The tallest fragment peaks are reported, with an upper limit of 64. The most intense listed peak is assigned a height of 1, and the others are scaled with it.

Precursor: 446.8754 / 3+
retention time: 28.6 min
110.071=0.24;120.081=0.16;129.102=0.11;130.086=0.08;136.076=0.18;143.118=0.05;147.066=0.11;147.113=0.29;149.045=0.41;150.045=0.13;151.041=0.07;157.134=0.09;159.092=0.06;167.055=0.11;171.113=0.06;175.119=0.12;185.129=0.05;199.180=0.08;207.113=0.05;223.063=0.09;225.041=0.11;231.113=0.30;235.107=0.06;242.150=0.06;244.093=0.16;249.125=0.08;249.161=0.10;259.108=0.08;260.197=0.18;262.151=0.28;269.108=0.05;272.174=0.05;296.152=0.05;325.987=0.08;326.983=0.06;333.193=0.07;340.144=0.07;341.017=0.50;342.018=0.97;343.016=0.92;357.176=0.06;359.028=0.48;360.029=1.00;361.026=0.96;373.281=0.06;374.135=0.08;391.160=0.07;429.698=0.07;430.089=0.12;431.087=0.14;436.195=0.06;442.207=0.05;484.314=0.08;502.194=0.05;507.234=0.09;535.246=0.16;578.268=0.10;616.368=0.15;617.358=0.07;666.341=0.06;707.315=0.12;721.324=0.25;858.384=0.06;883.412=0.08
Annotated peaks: 175.119 -> y1, 436.195 -> y3, 507.234 -> y4, 578.268 -> y5, 707.315 -> y6
Assignment: ATAMSAVEAATC[+57.0215]R
How sure: 0.90
Chemical formula: C52H91N17O20S2; Theoretical neutral mass: 1337.6068 Da; Explained intensity: 4%; Bonds covered: 5 of 12; Protein match: Pyrroline-5-carboxylate reductase 3 (PYCR3, Q58D08); Position in protein: 257-269; Residues the ladder does not order: A1-V7, T11-C12

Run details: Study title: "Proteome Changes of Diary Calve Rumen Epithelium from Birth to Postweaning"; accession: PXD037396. Source organism: Bos taurus. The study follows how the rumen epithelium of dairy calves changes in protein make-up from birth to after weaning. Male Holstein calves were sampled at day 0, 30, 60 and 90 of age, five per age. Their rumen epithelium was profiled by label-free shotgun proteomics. Recorded for this sample: strain: Holstein; material: rumen epithelium. Cleaved with trypsin. Setup: Q Exactive HF, HCD.